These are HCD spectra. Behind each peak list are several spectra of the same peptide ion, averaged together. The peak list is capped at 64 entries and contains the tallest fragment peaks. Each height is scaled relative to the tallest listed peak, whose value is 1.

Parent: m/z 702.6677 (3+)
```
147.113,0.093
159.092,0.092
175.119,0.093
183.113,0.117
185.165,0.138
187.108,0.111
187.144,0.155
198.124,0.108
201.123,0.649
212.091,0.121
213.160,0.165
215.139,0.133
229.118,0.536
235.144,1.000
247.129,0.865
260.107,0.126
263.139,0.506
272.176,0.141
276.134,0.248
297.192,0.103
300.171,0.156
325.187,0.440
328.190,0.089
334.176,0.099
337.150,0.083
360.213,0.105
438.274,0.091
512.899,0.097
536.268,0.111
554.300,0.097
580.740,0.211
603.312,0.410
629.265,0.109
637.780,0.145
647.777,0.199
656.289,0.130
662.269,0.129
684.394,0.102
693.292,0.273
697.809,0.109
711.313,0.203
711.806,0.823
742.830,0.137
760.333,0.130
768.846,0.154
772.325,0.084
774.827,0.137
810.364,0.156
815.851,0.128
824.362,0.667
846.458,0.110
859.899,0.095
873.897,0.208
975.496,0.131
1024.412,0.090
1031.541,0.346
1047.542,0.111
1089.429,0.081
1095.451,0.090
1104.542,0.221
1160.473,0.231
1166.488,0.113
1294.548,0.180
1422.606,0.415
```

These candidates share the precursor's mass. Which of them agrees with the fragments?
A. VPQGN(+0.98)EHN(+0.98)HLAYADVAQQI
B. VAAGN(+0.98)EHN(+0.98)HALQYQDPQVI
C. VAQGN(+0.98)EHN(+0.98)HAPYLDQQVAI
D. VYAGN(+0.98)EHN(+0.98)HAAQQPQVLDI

D, namely VYAGN(+0.98)EHN(+0.98)HAAQQPQVLDI.

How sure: 99%
Peak annotations: 185.165 is VL-CO internal, 213.160 is VL internal, 229.118 is y2-H2O, 235.144 is a2, 247.129 is y2, 263.139 is b2, 325.187 is PQV internal, 328.190 is VLD internal, 334.176 is b3, 360.213 is y3, 438.274 is PQVL internal, 647.777 is b12 2+, 684.394 is y6, 711.806 is b13 2+, 760.333 is b14 2+, 772.325 is b7, 815.851 is b15-NH3 2+, 824.362 is b15 2+, 873.897 is b16 2+, 1024.412 is b9, 1095.451 is b10, 1166.488 is b11, 1294.548 is b12, 1422.606 is b13